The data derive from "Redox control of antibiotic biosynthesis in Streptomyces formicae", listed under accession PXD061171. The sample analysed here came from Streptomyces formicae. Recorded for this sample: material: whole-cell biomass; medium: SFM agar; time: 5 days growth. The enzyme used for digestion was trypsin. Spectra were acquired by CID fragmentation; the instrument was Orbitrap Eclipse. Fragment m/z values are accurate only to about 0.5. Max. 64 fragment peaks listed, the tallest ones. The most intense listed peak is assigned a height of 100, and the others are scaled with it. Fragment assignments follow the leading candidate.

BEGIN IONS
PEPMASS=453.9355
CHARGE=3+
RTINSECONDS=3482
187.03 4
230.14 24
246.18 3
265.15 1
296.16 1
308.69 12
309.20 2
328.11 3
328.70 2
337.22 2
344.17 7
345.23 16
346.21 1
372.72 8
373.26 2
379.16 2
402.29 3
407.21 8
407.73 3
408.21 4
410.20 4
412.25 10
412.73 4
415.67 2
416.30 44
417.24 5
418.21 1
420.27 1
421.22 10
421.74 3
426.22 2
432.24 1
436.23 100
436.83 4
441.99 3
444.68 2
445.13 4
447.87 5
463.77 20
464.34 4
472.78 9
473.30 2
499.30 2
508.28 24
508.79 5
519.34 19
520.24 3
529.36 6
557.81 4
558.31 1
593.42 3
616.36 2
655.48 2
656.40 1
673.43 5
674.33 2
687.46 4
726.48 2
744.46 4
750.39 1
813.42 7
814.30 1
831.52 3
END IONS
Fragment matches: {"246.18": "y2", "308.69": "y6^2", "337.22": "y7^2", "345.23": "y3", "372.72": "y8^2 or b5^2", "407.21": "b6-H2O^2", "412.25": "y9-H2O^2", "416.30": "y4", "417.24": "y4 13C", "421.22": "y9^2", "463.77": "b7-H2O^2", "472.78": "b7^2", "508.28": "b8^2", "519.34": "b2", "520.24": "b2 13C", "529.36": "y5", "557.81": "b9^2", "593.42": "b10^2", "673.43": "y7", "674.33": "y7 13C", "687.46": "b4", "813.42": "b6-H2O", "814.30": "b6-H2O 13C", "831.52": "b6"}
Possible identities:
* [+304.2071]-DVPAGSLAVAR - firm
Mods: a TMTpro tag on the N-terminus
Theoretical neutral mass: 1358.7843 Da
Matched intensity: 50%
Bond coverage: 8 of 10
Protein: Bifunctional protein GlmU (glmU, A0A291Q9N7)
Location: 419-429
Taxon: Streptomyces formicae
Measured neutral mass: 1358.785 Da
Stretches of unproven order: D1-V2, P3-A4